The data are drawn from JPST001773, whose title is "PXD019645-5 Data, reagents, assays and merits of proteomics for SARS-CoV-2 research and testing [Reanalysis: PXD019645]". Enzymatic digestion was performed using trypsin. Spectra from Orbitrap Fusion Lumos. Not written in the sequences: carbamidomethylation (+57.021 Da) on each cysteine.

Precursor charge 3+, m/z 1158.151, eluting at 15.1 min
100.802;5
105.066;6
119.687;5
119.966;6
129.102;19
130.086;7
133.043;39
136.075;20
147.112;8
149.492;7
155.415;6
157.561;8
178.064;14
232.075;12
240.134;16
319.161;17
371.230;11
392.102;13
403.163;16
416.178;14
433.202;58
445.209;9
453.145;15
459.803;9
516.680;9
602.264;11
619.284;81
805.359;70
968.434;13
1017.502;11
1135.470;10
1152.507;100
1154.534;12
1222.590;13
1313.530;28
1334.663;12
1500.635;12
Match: EKLDGLYECILCACCSTSCPSYWWNGDK, very likely, 90%
Calculated monoisotopic mass: 3471.4338 Da
Bond coverage: 10 of 27
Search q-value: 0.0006
Stretches of unproven order: E1-L3, D4-L11, C12-S16, T17-C19, P20-S21, G26-D27
Interpreted peaks: 1152.507 is y9; 619.284 is y5; 805.359 is y6; 433.202 is y4; 133.043 is imm. C(cam); 136.075 is imm. Y; 129.102 is y1-H2O; 319.161 is y3; 403.163 is int(ECI); 240.134 is b2-H2O; 453.145 is int(YEC); 416.178 is y4-NH3; 968.434 is y7; 392.102 is int(CAC); 232.075 is int(CA); 1334.663 is b11; 1500.635 is y12; 371.230 is b3; 602.264 is y5-NH3; 1135.470 is y9-NH3; 147.112 is y1; 130.086 is y1-NH3